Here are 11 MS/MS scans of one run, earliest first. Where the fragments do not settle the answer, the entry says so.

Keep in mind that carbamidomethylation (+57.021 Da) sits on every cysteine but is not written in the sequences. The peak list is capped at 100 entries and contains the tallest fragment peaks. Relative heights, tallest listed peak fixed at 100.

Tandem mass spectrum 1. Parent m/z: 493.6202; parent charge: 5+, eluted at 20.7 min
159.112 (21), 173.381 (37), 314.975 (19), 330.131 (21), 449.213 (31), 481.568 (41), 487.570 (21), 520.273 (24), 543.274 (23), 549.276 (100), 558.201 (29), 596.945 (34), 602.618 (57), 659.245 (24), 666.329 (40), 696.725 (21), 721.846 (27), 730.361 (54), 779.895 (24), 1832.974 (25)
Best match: NPGCETCSVQTHDLVDHTHTR
Match confidence: highly likely, 90%
What each peak is: y11^2 (666.329), y12^2 (730.361), y13^2 (779.895), y14^3 (549.276), y15^3 (602.618), b5 (558.201), b6 (659.245), y12-NH3^2 (721.846)

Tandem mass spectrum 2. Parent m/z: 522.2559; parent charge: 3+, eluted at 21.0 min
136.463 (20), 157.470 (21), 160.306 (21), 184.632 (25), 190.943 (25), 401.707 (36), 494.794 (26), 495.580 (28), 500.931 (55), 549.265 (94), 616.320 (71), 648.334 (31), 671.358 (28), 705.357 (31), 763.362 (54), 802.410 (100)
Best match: RPFGTGM(ox)PGVSETGR
Match confidence: highly likely, 90%
What each peak is: y5 (549.265), y6 (648.334), y7 (705.357), y8 (802.410), y8^2 (401.707), b6 (616.320), b7 (763.362)

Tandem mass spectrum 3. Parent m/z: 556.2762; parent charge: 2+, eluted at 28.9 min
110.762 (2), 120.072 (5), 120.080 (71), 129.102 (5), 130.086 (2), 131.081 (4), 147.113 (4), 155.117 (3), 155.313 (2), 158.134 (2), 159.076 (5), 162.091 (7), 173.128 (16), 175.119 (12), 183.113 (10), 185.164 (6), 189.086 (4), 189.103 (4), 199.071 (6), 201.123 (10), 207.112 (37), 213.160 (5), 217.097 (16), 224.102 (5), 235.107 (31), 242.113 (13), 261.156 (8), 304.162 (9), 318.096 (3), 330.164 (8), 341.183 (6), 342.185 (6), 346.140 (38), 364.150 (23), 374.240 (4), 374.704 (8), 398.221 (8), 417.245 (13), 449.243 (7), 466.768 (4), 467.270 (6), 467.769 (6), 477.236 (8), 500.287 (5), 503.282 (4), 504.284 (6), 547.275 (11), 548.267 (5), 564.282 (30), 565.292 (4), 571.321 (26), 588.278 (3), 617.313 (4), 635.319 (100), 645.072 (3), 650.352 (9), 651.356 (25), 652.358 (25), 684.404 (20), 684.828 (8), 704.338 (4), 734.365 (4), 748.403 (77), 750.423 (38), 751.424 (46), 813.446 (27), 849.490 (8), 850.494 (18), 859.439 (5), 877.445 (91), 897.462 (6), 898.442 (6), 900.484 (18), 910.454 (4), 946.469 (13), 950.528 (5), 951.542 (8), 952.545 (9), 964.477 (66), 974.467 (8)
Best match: FSELAM(ox)LER
Match confidence: almost certain, 99%
What each peak is: y1 (175.119), y2 (304.162), y3 (417.245), y4 (564.282), y5 (635.319), y6 (748.403), y6^2 (374.704), y7 (877.445), y8 (964.477), b2 (235.107), b3 (364.150), b4 (477.236), b5 (548.267), y4-CH4SO (500.287), y5-CH4SO (571.321), y5-H2O (617.313), y6-CH4SO (684.404), y7-CH4SO (813.446), y7-H2O (859.439), y8-CH4SO (900.484), y8-H2O (946.469), b2-H2O (217.097), b3-H2O (346.140), a2 (207.112), precursor-H2O^2 (547.275), internal SEL (330.164), immonium F (120.080)

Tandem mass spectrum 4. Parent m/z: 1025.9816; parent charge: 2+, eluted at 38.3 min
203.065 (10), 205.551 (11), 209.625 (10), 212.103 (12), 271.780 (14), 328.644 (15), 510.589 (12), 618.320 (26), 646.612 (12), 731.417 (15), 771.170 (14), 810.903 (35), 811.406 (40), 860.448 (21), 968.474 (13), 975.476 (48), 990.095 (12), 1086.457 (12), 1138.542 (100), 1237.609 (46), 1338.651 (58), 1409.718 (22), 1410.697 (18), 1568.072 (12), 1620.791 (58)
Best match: DSLDPNATVYDEITGGVER
Match confidence: almost certain, 99%
What each peak is: y6 (618.320), y7 (731.417), y8 (860.448), y9 (975.476), y10 (1138.542), y11 (1237.609), y12 (1338.651), y13 (1409.718), y15 (1620.791), y15^2 (810.903), y18^2 (968.474), b2 (203.065), internal PN (212.103), y15^2 M+1 (811.406)

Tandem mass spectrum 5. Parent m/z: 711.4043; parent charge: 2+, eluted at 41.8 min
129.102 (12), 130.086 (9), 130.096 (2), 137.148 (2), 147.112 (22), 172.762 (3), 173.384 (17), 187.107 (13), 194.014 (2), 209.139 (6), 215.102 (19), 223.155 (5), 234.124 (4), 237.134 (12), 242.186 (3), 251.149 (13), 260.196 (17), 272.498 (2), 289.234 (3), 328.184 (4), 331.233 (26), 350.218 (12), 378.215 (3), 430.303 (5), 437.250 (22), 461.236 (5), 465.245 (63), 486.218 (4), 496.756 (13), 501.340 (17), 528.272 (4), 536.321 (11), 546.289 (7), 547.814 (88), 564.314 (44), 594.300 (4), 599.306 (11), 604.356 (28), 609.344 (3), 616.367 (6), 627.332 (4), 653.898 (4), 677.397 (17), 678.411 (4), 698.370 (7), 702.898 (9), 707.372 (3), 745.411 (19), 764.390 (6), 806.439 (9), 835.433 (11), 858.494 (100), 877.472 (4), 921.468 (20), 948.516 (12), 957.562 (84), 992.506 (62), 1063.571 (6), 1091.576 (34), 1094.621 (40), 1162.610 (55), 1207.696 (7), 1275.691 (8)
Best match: DVLHVIEDAVAIK
Match confidence: almost certain, 99%
What each peak is: y1 (147.112), y2 (260.196), y3 (331.233), y4 (430.303), y5 (501.340), y6 (616.367), y7 (745.411), y8 (858.494), y9 (957.562), y10 (1094.621), y10^2 (547.814), y11 (1207.696), y11^2 (604.356), b2 (215.102), b3 (328.184), b4 (465.245), b5 (564.314), b6 (677.397), b7 (806.439), b8 (921.468), b8^2 (461.236), b9 (992.506), b9^2 (496.756), b10 (1091.576), b10^2 (546.289), b11 (1162.610), b12 (1275.691), y1-H2O (129.102), y1-NH3 (130.086), y2-H2O (242.186), a2 (187.107), a4 (437.250), a5 (536.321), internal HV-CO (209.139), internal LH-CO (223.155), internal HV (237.134), internal LH (251.149), internal VLH (350.218)

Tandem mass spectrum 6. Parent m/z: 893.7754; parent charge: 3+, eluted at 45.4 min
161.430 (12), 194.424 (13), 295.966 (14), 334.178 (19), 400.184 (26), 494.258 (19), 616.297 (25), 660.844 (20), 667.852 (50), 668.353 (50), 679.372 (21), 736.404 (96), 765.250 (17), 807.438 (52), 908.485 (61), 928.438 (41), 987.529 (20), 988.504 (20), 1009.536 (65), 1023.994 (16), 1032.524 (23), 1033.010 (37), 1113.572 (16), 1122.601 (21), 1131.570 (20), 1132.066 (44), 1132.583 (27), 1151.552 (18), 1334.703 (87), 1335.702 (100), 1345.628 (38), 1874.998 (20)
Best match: TSASAPTPSATSTNAPDLTTAGAQAVYK
Match confidence: highly likely, 90%
What each peak is: y6 (679.372), y7 (736.404), y8 (807.438), y9 (908.485), y10 (1009.536), y13 (1334.703), y13^2 (667.852), y21^2 (1032.524), y23^2 (1131.570), b7 (616.297), b15 (1345.628), y21-NH3^2 (1023.994), b5-H2O (400.184), internal AVY (334.178), y13^2 M+1 (668.353), y23^2 M+1 (1132.066), y13 M+1 (1335.702)

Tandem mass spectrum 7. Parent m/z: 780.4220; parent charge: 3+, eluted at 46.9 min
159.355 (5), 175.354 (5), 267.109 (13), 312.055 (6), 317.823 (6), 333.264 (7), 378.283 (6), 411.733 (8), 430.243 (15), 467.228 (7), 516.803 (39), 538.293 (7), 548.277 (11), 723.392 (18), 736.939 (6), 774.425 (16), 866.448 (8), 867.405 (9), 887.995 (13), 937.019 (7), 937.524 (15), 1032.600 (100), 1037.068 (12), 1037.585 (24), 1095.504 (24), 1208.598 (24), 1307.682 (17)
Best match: EHSLVDWLDLVPLVGHVPSAR
Match confidence: highly likely, 90%
What each peak is: y4 (430.243), y7 (723.392), y8^2 (411.733), y10 (1032.600), y10^2 (516.803), y14^2 (736.939), y17^2 (937.019), y19^2 (1037.068), b2 (267.109), b4 (467.228), b7 (867.405), b9 (1095.504), b10 (1208.598), b11 (1307.682), b5-H2O (548.277), precursor-H2O^3 (774.425), y17^2 M+1 (937.524)

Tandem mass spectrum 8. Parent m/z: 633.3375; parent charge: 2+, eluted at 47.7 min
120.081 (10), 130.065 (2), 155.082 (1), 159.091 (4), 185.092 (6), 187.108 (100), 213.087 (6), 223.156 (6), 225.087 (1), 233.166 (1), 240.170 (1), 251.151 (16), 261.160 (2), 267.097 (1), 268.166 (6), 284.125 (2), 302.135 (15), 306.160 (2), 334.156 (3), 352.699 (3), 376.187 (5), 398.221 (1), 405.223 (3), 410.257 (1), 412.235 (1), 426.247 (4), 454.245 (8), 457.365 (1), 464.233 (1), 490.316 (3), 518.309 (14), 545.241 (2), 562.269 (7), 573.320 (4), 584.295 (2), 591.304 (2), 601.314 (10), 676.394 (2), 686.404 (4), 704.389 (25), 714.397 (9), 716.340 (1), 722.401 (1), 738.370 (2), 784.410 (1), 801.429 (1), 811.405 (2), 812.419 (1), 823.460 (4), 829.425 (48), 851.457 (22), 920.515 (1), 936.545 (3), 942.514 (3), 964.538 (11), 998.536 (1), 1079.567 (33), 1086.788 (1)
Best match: VSDIEVDVVYK
Match confidence: more likely than not, 80%
Could also be: something else, less likely, 20%
What each peak is: y6 (722.401), y7 (851.457), y8 (964.538), y9 (1079.567), b2 (187.108), b3 (302.135), y6-H2O (704.389), y6-H2O^2 (352.699), b3-H2O (284.125)

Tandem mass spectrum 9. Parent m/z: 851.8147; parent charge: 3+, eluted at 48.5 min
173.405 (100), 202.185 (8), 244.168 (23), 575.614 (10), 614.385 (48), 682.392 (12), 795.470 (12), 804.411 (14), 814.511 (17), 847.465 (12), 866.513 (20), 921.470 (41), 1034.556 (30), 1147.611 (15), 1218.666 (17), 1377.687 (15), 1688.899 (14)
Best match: ALQGIGAAIASPTALALISTNFVEPK
Match confidence: highly likely, 90%
What each peak is: y2 (244.168), y8 (921.470), y9 (1034.556), y11 (1218.666), b8 (682.392), b9 (795.470), b10 (866.513)

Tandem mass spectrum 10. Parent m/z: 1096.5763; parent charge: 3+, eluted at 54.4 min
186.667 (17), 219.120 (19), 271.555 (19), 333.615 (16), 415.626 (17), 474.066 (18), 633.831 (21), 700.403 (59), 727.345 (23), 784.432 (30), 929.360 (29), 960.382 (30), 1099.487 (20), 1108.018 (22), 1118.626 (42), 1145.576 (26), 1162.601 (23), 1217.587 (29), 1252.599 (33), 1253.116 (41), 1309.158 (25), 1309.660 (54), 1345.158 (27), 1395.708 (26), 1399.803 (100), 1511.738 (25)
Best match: LLTGYNVNTWPVTNWEPALAQTVMSGLLAK
Match confidence: about even, 60%
Could also be: something else, about even, 40%
What each peak is: y11 (1118.626), y14 (1399.803), y14^2 (700.403), b10 (1162.601), b10-NH3 (1145.576), internal PVTNWE (727.345)

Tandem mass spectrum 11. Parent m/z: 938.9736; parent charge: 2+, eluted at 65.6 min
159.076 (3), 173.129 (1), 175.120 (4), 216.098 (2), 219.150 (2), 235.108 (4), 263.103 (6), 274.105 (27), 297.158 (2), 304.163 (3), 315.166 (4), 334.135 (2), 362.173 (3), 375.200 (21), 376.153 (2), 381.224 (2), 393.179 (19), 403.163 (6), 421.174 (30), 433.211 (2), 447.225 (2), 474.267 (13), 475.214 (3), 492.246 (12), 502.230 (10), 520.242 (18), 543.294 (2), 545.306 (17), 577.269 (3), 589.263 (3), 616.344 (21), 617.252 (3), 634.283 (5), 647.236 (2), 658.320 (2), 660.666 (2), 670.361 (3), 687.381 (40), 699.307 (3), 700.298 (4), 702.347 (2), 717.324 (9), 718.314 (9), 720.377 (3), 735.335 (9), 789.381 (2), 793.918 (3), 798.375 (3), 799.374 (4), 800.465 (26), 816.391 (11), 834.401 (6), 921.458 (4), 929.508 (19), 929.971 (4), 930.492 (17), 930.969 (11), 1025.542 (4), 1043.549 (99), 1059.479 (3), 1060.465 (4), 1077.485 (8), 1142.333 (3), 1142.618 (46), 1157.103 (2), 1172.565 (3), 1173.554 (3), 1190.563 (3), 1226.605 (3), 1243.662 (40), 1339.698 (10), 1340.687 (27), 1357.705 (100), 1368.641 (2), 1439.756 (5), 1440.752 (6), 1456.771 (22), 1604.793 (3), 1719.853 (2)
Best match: SADFVNTVNEIAAAVAER
Match confidence: almost certain, 99%
What each peak is: y1 (175.120), y2 (304.163), y3 (375.200), y4 (474.267), y5 (545.306), y6 (616.344), y7 (687.381), y8 (800.465), y9 (929.508), y10 (1043.549), y11 (1142.618), y12 (1243.662), y13 (1357.705), y14 (1456.771), b2 (159.076), b3 (274.105), b4 (421.174), b5 (520.242), b6 (634.283), b7 (735.335), b8 (834.401), b10 (1077.485), b11 (1190.563), y7-NH3 (670.361), y10-H2O (1025.542), y13-H2O (1339.698), y13-NH3 (1340.687), y14-NH3 (1439.756), y14-NH3^2 (720.377), y15-NH3^2 (793.918), b4-H2O (403.163), b5-H2O (502.230), b6-NH3 (617.252), b7-H2O (717.324), b7-NH3 (718.314), b8-H2O (816.391), b10-H2O (1059.479), b10-NH3 (1060.465), b11-H2O (1172.565), b11-NH3 (1173.554), a4 (393.179), a5 (492.246), precursor-H2O^2 (929.971), internal NT (216.098), internal DF-CO (235.108), internal DF (263.103), internal VNT-H2O (297.158), internal VNT (315.166), internal DFV (362.173), internal ADFV (433.211), y14-NH3 M+1 (1440.752)

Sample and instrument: The sample was sourced from Ferrimicrobium acidiphilum DSM 19497. Recorded for this sample: strain: DSM 19497; material: cells. The proteins were cleaved with trypsin. The mass spectrometer used was Orbitrap Fusion, with HCD as the fragmentation method.